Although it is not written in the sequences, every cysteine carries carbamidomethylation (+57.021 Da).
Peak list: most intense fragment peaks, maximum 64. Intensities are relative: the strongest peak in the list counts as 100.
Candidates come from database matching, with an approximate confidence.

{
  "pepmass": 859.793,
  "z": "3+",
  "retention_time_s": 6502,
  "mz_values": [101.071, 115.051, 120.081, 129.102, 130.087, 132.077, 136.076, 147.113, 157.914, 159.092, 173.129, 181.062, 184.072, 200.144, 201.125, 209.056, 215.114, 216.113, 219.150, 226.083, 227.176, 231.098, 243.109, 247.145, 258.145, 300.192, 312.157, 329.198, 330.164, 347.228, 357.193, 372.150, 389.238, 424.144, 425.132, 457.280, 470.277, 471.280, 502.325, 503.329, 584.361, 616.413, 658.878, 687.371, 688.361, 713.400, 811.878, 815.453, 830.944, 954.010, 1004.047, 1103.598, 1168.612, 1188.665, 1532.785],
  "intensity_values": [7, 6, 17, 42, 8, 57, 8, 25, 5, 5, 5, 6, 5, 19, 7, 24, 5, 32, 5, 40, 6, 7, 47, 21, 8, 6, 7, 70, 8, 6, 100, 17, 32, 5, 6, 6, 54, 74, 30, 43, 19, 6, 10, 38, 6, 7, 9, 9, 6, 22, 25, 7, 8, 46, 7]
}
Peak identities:
m/z 101.07: immonium Q
m/z 120.08: immonium F
m/z 129.10: y1-H2O
m/z 130.09: y1-NH3
m/z 136.08: immonium Y
m/z 147.11: y1
m/z 215.11: a2
m/z 226.08: b2-NH3
m/z 243.11: b2
m/z 300.19: int SLV
m/z 330.16: int ESL
m/z 347.23: y3
m/z 372.15: b3
m/z 457.28: y4-H2O
m/z 658.88: y11^2
m/z 687.37: y6
m/z 815.45: y7
m/z 830.94: y14^2
m/z 954.01: y16^2
m/z 1103.60: y19^2
m/z 1188.67: y10
Rank 1: NQESLVFVQTDKPIYKPDQTVK - 0.90
Calculated mass: 2576.3486 Da
Share of listed intensity explained: 34%
Neutral mass: 2576.357 Da

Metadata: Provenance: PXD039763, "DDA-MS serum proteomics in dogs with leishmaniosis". Sample origin: Canis lupus familiaris. Digestion of the proteins employed trypsin. Instrument used: Q Exactive.